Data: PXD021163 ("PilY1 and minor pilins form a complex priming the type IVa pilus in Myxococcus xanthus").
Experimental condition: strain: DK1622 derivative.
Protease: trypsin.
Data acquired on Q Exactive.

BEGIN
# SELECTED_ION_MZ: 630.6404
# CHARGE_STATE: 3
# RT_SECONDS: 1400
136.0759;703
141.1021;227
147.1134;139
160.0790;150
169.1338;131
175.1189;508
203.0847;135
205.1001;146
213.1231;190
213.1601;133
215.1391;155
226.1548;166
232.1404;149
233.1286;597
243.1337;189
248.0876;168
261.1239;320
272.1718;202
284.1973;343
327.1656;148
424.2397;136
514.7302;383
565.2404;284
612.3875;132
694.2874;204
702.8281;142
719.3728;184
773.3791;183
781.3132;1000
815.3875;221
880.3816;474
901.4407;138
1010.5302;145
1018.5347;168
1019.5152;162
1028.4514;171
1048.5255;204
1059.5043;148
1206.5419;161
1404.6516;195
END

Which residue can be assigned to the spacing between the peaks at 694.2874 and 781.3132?
A difference of 87.0258 is observed; it matches serine (S), residue mass 87.0320.

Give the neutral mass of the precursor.
Take the m/z, subtract 1.00728, multiply what remains by 3, and you get 1888.899 Da.

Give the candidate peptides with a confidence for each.
1) YPPKPTPTQVSETC[Carbamidomethyl]ER 99%

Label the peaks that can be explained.
136.08 Y immonium | 175.12 y1 | 226.15 PK internal | 233.13 a2 | 261.12 b2 | 327.17 PTQ internal | 565.24 y4 | 694.29 y5 | 702.83 y12++ | 781.31 y6 | 880.38 y7 | 1010.53 b9 | 1206.54 y10 | 1404.65 y12

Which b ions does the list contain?
b2 and b9.